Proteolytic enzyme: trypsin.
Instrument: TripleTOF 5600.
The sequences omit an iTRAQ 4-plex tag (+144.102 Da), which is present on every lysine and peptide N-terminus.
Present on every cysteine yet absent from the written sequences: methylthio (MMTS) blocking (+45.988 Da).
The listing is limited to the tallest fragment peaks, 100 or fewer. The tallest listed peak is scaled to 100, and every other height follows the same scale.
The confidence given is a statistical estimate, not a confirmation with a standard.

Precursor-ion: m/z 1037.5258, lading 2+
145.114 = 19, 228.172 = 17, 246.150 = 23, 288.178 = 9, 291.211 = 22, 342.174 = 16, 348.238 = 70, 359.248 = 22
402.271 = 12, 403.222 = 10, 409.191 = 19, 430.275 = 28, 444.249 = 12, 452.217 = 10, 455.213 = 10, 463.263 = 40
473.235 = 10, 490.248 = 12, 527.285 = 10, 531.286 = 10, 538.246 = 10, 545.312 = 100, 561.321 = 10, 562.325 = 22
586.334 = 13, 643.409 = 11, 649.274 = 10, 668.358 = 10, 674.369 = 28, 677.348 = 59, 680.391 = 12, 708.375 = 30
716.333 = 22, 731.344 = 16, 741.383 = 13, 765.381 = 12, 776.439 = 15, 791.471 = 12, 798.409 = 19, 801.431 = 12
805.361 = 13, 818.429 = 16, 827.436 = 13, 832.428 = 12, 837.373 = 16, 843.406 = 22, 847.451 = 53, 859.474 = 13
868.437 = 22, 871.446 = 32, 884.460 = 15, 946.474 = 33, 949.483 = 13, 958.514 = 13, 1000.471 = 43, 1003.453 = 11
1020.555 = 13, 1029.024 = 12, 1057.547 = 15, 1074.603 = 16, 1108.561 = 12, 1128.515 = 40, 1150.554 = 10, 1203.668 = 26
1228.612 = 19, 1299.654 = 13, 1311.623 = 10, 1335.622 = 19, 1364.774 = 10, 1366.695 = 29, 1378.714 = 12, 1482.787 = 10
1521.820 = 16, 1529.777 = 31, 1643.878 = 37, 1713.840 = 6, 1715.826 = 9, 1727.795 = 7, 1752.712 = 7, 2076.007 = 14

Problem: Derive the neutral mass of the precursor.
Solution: By the relation M = (m/z − 1.00728) × 2, M is 2073.037 Da.

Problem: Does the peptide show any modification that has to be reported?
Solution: No, none.

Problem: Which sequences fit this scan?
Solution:
#1 TLADYYEQVAVDVDGK, firm

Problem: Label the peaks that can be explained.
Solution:
- 291.211: y1
- 348.238: y2
- 463.263: y3
- 562.325: y4
- 677.348: y5
- 776.439: y6
- 847.451: y7
- 1074.603: y9
- 1366.695: y11
- 1529.777: y12
- 765.381: y12^2
- 1715.826: y14
- 430.275: b3
- 545.312: b4
- 708.375: b5
- 871.446: b6
- 1000.471: b7
- 1128.515: b8
- 1057.547: y9-NH3
- 527.285: b4-H2O
- 1029.024: parent-NH3^2

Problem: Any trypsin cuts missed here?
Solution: No.

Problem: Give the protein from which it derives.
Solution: Aspartyl/glutamyl-tRNA(Asn/Gln) amidotransferase subunit B (gatB, A0A2W1KDT3), residues 324 to 339.

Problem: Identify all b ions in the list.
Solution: b3, b4, b5, b6, b7 and b8.